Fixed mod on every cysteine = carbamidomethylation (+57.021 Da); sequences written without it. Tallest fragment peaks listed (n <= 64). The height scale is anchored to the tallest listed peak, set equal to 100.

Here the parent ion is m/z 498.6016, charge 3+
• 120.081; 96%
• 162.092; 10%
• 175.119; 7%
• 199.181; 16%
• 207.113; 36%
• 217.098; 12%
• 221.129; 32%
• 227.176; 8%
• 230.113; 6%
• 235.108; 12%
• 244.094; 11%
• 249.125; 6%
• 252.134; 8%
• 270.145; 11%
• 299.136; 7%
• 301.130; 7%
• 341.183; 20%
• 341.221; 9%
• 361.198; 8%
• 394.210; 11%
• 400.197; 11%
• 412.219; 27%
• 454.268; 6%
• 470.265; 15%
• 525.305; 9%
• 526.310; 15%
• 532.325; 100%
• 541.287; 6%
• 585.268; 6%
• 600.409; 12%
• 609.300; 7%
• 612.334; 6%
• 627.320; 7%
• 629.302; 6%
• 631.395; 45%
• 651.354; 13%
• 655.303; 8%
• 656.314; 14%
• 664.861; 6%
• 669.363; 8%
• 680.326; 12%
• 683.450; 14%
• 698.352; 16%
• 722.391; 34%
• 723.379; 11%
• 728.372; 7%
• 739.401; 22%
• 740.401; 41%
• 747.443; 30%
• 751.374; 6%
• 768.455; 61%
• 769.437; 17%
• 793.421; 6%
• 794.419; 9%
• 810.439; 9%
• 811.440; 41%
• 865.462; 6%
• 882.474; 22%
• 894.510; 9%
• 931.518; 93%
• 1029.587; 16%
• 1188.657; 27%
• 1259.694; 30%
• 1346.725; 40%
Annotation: y1 at 175.119, y4 at 532.325, y5 at 631.395, y6 at 768.455, y7 at 931.518, y10 at 1188.657, y11 at 1259.694, y12 at 1346.725, b2 at 235.108, y12-H2O^2+ at 664.861, b2-H2O at 217.098, a2 at 207.113, int AGT at 230.113, int YH at 301.130, int VYH at 400.197, F immonium at 120.081
Assignment: FSAGTVYHVPLFR
Confidence: secure
Other possibilities: n/a
Chemical formula: C72H104N18O17 | Calculated mass: 1492.7827 Da | Mass error: +0.2 ppm | Share of listed intensity explained: 48% | Observed mass: 1492.783 Da

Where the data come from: Organisms in this study: Spodoptera frugiperda and Trichoplusia ni. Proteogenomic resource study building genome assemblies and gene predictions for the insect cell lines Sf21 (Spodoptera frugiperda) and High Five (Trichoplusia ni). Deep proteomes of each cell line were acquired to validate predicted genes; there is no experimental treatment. For digestion, trypsin was used. Fragments with a clear isotope pattern were recalculated as singly charged ions.